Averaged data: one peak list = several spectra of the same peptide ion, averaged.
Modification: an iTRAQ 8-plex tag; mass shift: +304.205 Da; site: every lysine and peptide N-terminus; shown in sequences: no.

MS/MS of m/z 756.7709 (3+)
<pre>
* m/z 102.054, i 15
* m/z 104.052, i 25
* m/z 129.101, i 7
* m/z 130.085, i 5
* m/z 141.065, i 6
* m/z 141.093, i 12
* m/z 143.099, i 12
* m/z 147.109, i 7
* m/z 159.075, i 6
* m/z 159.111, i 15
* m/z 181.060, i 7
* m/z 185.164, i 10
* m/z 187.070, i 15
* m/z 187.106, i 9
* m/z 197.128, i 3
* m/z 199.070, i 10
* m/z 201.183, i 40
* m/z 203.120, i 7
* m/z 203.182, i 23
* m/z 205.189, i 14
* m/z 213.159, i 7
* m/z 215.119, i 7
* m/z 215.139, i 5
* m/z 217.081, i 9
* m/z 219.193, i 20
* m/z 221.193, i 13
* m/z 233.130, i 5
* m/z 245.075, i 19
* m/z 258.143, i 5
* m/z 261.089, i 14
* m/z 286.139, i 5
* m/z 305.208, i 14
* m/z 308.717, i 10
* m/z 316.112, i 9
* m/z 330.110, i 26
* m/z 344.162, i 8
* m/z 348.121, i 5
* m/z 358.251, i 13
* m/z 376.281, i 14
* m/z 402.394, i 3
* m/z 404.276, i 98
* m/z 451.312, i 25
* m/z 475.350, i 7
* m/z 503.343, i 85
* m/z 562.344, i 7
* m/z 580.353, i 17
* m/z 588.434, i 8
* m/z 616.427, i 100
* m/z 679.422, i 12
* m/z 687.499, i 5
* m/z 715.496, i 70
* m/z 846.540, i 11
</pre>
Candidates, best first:
1. VVLVMESVADELVEK | high
Modified residues: only the fixed ones
Elemental formula: C87[13C]14H174N22[15N]2O31S
Calculated mass: 2267.2908 Da
Protein: NADP-dependent glyceraldehyde-3-phosphate dehydrogenase (ALDH11A3, Q1WIQ6)
Protein positions: 303-317
Protein's organism: Arabidopsis thaliana
Peaks accounted for: E immonium 102.054; M immonium 104.052; internal-AD-CO 159.075; internal-SV-CO 159.111; internal-VL-CO 185.164; internal-AD 187.070; internal-SV 187.106; internal-ES-H2O 199.070; internal-VL 213.159; internal-ES 217.081; internal-DE 245.075; internal-SVA 258.143; internal-ME 261.089; internal-VAD 286.139; whole tag 305.208; internal-ADE 316.112; internal-MES-H2O 330.110; internal-MES 348.121; a1 376.281; b1 404.276; y1 451.312; a2 475.350; b2 503.343; y2-H2O 562.344; y2 580.353; a3 588.434; b3 616.427; y3 679.422; a4 687.499; b4 715.496; b5 846.540

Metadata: Sample: Arabidopsis thaliana. Precursors were fragmented using HCD.